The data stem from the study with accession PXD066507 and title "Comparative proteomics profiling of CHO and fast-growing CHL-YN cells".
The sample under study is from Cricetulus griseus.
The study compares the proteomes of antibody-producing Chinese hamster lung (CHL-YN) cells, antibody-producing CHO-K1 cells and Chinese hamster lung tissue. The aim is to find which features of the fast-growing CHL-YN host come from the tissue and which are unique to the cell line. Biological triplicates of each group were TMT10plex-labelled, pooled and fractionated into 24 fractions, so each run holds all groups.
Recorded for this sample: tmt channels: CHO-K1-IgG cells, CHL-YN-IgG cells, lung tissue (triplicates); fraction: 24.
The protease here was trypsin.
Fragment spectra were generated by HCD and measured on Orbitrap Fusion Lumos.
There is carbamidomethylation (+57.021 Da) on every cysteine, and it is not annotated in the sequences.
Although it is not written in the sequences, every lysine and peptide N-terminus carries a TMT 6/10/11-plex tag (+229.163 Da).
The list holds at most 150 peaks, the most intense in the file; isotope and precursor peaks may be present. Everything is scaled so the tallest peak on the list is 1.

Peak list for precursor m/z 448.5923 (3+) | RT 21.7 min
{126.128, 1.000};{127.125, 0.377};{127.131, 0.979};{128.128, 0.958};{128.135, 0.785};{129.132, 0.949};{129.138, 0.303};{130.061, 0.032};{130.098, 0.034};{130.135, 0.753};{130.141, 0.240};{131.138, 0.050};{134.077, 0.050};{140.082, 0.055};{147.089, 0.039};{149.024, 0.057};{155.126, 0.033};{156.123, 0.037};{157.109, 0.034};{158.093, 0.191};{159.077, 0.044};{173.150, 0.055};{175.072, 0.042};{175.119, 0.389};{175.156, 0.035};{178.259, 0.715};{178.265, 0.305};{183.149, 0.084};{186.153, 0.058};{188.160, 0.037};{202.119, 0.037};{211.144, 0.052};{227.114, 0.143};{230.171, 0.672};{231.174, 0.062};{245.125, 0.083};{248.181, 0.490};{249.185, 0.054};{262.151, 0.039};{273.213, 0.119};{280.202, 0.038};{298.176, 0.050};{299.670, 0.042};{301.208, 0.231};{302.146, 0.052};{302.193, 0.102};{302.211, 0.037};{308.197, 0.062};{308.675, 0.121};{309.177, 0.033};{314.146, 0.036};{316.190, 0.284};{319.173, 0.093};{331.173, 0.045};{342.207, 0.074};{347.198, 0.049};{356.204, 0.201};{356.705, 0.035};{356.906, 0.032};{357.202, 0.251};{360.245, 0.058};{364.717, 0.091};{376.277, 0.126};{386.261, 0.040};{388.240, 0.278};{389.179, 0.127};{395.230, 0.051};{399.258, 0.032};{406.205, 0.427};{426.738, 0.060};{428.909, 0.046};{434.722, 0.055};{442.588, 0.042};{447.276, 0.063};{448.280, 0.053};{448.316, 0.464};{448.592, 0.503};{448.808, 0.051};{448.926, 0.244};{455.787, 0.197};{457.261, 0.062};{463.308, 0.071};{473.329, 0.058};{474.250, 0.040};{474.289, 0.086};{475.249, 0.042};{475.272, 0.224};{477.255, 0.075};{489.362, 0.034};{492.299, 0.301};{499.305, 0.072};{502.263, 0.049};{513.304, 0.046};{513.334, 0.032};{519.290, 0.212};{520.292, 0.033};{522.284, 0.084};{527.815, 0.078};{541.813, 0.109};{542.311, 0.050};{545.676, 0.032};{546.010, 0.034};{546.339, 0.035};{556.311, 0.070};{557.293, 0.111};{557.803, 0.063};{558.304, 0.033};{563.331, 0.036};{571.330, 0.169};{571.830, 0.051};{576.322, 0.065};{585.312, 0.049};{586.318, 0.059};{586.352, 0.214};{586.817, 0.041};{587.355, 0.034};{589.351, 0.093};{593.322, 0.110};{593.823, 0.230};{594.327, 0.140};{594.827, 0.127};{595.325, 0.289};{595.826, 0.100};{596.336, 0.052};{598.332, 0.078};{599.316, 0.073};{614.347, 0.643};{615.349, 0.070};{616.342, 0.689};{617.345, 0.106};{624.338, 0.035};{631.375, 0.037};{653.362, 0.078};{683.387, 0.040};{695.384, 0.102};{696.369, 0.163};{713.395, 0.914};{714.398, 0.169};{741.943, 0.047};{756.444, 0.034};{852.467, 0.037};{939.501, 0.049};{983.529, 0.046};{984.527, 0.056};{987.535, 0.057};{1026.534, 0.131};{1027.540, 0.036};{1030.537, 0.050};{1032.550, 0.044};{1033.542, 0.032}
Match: ASSRPPLSGSR, 99%
Chemical formula: C53[13C]4H99N18[15N]O18
Calculated mass: 1342.7520 Da
Share of listed intensity explained: 68%
Cleavages seen: 10 of 10
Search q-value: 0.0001
Order not fixed by the main ion series: none
What each peak is: y(1) +R at 175.119 | y(2) +S at 262.151 | y(3) +G at 319.173 | y(4) +S at 406.205 | y(5) +L at 519.290 | y(6) +P at 616.342 | y(6)²⁺ at 308.675 | y(7) +P at 713.395 | y(7)²⁺ at 357.202 | y(10)²⁺ +SSR at 522.284 | b(1) +A at 301.208 | b(2) +S at 388.240 | b(3) +S at 475.272 | b(4) +R at 631.375 | b(4)²⁺ at 316.190 | b(5)²⁺ +P at 364.717 | b(8)²⁺ +PLS at 513.304 | b(9)²⁺ +G at 541.813 | y(1)-H2O at 157.109 | y(1)-NH3 at 158.093 | y(2)-NH3 at 245.125 | y(3)-NH3 at 302.146 | y(4)-NH3 at 389.179 | y(5)-NH3 at 502.263 | y(6)-H2O at 598.332 | y(6)-NH3 at 599.316 | y(6)-H2O²⁺ at 299.670 | y(7)-H2O at 695.384 | y(7)-NH3 at 696.369 | y(8)-NH3 at 852.467 | y(8)-NH3²⁺ at 426.738 | y(9)-NH3 at 939.501 | y(10)-NH3 at 1026.534 | b(3)-H2O at 457.261 | b(4)-NH3 at 614.347 | b(5)-NH3²⁺ at 356.204 | b(10)-H2O²⁺ at 576.322 | a(1) at 273.213 | a(2) at 360.245 | parent-H2O³⁺ at 442.588 | parent³⁺ at 448.592 | SS internal at 175.072 | PL-CO internal at 183.149 | PL internal at 211.144 | PLS internal at 298.176 | PPL internal at 308.197 | SSR internal at 331.173 | PPLS internal at 395.230 | intact tag at 230.171 | reporter at 126.128 | reporter at 127.125 | reporter at 127.131 | reporter at 128.128 | reporter at 128.135 | reporter at 129.132 | reporter at 129.138 | reporter at 130.135 | reporter at 130.141 | reporter at 131.138 | intact tag isotope at 231.174 | b(1) isotope at 302.211 | y(6)²⁺ isotope at 309.177 | b(5)-NH3²⁺ isotope at 356.705 | parent³⁺ isotope at 448.926 | y(5) isotope at 520.292 | b(9)²⁺ isotope at 542.311 | b(4)-NH3 isotope at 615.349 | y(6) isotope at 617.345 | y(7) isotope at 714.398 | y(10)-NH3 isotope at 1027.540